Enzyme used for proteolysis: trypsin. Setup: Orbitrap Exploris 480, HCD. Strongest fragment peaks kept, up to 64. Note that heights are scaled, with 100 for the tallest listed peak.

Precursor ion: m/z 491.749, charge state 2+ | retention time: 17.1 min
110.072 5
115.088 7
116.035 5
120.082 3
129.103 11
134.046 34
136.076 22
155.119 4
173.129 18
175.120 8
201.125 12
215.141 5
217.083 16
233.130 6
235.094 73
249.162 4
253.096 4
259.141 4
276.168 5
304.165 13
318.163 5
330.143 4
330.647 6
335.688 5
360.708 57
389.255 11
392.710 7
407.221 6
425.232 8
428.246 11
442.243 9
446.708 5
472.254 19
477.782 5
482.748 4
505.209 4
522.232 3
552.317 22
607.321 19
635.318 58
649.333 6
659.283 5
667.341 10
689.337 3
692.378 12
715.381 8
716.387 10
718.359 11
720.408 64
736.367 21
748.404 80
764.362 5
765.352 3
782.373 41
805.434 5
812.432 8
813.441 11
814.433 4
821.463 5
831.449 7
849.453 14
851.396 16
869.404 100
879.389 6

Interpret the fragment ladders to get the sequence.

A precursor at m/z 491.749 with charge 2+ means a neutral mass of 981.483 Da.

From the C-terminus, the y series, with water plus one proton (19.018) as its origin:
y1 134.046: +115.028 = D
y2 235.094: +101.048 = T
y? 667.341: +432.247 = a stretch that the mass alone does not identify
y? 782.373: +115.032 = D
y? 869.404: +87.031 = S
Remainder from the last y ion to MH+: 113.09 = L/I

b series read N-terminus first; origin at a proton (1.007):
b2 201.125: +200.118 = a gap that could be L/I + S, or T + V
b4 472.254: +271.129 = a gap that could be D + R
b5 635.318: +163.064 = Y
b6 748.404: +113.086 = L/I
b7 849.453: +101.049 = T
From the last b ion up to MH+ less water: 115.03 = D

From b 472.254, y 667.341 and the neutral mass: 156.10 = R

The peptide in the match is LSDRYITD, at 981.477 Da by calculation. These steps cannot tell L from I.

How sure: near certain
Assignments:
116.035: y1-H2O
134.046: y1
136.076: imm(Y)
173.129: a2
201.125: b2
215.141: int. IT
217.083: y2-H2O
235.094: y2
318.163: b5++
425.232: b7++
472.254: b4
482.748: precursor-H2O++
522.232: int. SDRY
607.321: a5
635.318: b5
649.333: y5-H2O
667.341: y5
720.408: a6
748.404: b6
764.362: y6-H2O
765.352: y6-NH3
782.373: y6
831.449: b7-H2O
849.453: b7
851.396: y7-H2O
869.404: y7